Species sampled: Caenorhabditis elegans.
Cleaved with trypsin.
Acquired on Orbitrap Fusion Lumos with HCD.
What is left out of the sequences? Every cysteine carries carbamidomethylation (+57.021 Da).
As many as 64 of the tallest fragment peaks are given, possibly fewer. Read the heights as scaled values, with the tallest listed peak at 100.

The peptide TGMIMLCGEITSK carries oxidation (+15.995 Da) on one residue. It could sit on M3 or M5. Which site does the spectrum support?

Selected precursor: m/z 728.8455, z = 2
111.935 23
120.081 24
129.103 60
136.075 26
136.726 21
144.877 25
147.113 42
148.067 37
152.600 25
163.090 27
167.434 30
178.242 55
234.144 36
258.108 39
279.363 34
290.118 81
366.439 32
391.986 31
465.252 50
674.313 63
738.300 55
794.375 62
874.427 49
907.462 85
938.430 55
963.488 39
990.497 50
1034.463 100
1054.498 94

M5 bears the modification, and the peptide is TGMIM[+15.9949]LCGEITSK. Take b3 at 290.118 and y9 at 1054.498: this evidence fits M5 and not M3.

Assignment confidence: firm
Ion assignments: 129.103 is y1-H2O | 147.113 is y1 | 234.144 is y2 | 290.118 is b3 | 794.375 is y7 | 907.462 is y8 | 990.497 is y9-CH4SO | 1054.498 is y9